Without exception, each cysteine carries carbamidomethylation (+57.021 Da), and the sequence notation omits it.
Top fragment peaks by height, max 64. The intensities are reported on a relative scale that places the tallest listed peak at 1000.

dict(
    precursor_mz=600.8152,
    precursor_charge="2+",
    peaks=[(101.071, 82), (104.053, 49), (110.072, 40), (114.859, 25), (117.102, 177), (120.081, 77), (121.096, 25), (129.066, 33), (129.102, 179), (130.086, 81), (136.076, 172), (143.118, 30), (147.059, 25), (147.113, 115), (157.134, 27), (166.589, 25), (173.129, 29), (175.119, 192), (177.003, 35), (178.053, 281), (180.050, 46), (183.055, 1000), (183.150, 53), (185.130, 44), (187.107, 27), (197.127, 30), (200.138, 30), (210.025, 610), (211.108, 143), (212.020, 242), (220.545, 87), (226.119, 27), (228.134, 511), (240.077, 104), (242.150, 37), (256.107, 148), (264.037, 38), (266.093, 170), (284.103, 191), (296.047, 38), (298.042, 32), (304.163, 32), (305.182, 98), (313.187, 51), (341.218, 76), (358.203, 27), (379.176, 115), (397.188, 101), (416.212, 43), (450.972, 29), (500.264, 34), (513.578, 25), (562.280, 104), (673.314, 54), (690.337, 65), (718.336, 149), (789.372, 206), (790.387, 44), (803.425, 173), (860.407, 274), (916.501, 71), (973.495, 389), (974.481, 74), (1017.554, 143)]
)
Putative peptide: VQLAAGLDEER
Estimated confidence: 99%
Molecular formula: C50H85N15O19
Monoisotopic mass: 1199.6146 Da
Mass error: +1.0 ppm
Explained intensity: 28%
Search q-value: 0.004
Precursor neutral mass: 1199.616 Da
Peak labels: imm Q at 101.071; y1 at 175.119; a2 at 200.138; b2-NH3 at 211.108; b2 at 228.134; int(AGL) at 242.150; y2 at 304.163; int(QLA) at 313.187; b3 at 341.218; y6 at 718.336; y7 at 789.372; y8 at 860.407; y9 at 973.495

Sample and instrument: enzyme=trypsin. Data were collected on Orbitrap Fusion. The software merged each recognised isotope cluster into one peak at charge 1.